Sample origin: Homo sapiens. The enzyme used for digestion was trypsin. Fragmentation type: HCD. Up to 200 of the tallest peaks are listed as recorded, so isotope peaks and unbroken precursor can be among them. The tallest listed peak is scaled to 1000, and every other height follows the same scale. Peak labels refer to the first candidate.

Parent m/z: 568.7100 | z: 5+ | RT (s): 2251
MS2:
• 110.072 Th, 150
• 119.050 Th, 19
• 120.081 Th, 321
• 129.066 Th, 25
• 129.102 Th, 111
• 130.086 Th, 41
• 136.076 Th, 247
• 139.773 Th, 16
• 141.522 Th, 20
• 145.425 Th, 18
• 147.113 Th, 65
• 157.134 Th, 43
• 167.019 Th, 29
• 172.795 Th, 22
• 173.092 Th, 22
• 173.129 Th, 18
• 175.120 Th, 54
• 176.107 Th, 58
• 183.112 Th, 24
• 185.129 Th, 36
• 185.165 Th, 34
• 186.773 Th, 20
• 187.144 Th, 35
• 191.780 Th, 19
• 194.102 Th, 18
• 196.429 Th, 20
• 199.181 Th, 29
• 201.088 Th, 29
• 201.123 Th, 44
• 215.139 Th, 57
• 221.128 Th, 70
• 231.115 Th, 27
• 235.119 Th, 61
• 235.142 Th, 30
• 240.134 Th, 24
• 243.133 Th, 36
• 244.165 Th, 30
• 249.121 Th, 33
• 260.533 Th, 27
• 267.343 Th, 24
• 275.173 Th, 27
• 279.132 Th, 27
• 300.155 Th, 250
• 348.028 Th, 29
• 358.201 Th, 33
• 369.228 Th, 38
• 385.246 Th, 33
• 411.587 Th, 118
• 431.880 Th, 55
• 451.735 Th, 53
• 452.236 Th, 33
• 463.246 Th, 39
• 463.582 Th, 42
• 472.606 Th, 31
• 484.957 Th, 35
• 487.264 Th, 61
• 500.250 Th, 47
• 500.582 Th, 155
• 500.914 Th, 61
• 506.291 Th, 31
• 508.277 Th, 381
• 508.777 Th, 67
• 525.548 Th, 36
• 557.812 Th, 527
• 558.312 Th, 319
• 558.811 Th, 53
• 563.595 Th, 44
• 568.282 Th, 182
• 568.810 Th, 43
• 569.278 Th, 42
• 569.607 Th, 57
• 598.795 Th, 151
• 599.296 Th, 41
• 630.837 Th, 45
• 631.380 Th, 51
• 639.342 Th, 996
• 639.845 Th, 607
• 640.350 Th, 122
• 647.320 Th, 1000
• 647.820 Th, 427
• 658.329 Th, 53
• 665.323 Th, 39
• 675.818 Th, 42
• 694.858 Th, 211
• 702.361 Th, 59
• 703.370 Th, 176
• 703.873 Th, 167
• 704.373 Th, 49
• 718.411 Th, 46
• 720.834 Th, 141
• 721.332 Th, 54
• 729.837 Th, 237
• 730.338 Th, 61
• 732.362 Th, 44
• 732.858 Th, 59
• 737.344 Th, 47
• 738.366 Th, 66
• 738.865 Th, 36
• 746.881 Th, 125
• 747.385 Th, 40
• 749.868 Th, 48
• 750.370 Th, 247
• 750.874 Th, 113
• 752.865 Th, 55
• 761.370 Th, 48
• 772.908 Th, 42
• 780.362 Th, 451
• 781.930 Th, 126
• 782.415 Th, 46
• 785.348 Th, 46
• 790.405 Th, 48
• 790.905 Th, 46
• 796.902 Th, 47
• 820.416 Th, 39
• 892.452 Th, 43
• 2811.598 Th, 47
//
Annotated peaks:
- y1 +R, 175.120
- y4 +PTN, 487.264
- y7++ +RMQ, 451.735
- y8++ +I, 508.277
- y9++ +V, 557.812
- y10++ +Y, 639.342
- y11++ +Q, 703.370
- y12++ +S, 746.881
- y13++ +S, 790.405
- b2 +HP, 235.119
- b6, 718.411
- b6+++, 240.134
- b14++, 781.930
- y10-NH3++, 630.837
- y11-NH3++, 694.858
- y12-NH3++, 738.366
- imm(H), 110.072
- imm(Y), 136.076
- y7++ iso1, 452.236
- y8++ iso1, 508.777
- y9++ iso1, 558.312
- y9++ iso2, 558.811
- y10++ iso1, 639.845
- y10++ iso2, 640.350
- y11++ iso1, 703.873
- y11++ iso2, 704.373
- y12-NH3++ iso1, 738.865
- y12++ iso1, 747.385
- y13++ iso1, 790.905
Assignment: HPKQVQLKTSISSQYVIRMQPTNR
Posterior probability: 0.90
Source protein: tRNA-uridine aminocarboxypropyltransferase 2 (DTWD2, Q8NBA8) | Protein positions: 196-219 | Species: Homo sapiens